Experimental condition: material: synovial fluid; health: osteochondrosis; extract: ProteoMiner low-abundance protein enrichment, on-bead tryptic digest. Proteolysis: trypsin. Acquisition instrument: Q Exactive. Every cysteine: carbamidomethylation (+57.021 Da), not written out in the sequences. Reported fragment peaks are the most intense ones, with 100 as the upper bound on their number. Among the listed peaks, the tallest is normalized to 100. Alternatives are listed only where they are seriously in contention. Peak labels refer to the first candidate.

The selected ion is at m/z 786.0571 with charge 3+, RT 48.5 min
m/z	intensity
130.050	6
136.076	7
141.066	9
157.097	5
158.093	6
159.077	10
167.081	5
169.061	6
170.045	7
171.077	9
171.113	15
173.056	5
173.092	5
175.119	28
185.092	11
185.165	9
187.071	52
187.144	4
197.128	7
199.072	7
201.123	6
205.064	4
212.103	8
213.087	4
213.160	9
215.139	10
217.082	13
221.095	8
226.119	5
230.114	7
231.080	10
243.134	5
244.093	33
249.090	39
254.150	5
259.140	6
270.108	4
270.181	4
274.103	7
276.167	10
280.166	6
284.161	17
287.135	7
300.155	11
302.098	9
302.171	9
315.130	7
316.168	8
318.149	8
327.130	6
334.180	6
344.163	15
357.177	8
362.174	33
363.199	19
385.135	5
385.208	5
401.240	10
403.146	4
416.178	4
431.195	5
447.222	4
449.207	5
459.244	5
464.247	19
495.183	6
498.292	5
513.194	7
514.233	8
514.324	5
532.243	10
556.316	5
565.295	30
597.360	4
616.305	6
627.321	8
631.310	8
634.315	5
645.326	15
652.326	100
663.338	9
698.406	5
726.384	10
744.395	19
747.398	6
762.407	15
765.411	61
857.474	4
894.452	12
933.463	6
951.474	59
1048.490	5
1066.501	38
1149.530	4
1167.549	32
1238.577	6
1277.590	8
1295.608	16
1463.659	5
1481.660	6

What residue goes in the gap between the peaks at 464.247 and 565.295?
With a residue mass of 101.048, threonine (T) matches the gap of 101.048.

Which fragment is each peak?
175.119 y1 +R
276.167 y2 +T
363.199 y3 +S
464.247 y4 +T
565.295 y5 +T
652.326 y6 +S
765.411 y7 +I
894.452 y8 +E
951.474 y9 +G
1066.501 y10 +D
1167.549 y11 +T
1238.577 y12 +A
1295.608 y13 +G
1481.660 y15 +GE
249.090 b2 +M(ox)T
362.174 b3 +I
449.207 b4 +S
663.338 b6 +TL
762.407 b7 +V
158.093 y1-NH3
259.140 y2-NH3
447.222 y4-NH3
634.315 y6-H2O
747.398 y7-H2O
933.463 y9-H2O
1048.490 y10-H2O
1149.530 y11-H2O
1277.590 y13-H2O
1463.659 y15-H2O
185.092 b2-CH4SO
231.080 b2-H2O
344.163 b3-H2O
385.208 b4-CH4SO
431.195 b4-H2O
532.243 b5-H2O
645.326 b6-H2O
698.406 b7-CH4SO
744.395 b7-H2O
857.474 b8-H2O
221.095 a2
334.180 a3
159.077 internal GE-CO
169.061 internal GE-H2O
171.113 internal LG
173.056 internal DG
173.092 internal AT
185.165 internal LV-CO
187.071 internal GE
187.144 internal TI-CO
197.128 internal TI-H2O
199.072 internal TD-H2O
201.123 internal IS
212.103 internal GAT-H2O
213.160 internal LV
215.139 internal TI
217.082 internal TD
230.114 internal GAT
243.134 internal EI
244.093 internal GEG
270.181 internal VLG
274.103 internal TDG
284.161 internal TIS-H2O
300.155 internal LGE
302.098 internal DGE
302.171 internal TIS
315.130 internal GEGA
357.177 internal LGEG
401.240 internal STLV
403.146 internal TDGE

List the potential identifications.
M(ox)TISTLVLGEGATDGEISTTSTR
ID confidence: 99%

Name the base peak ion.
The ion at m/z 652.326 is y6, corresponding to the last 6 residues (STTSTR), charge 1+.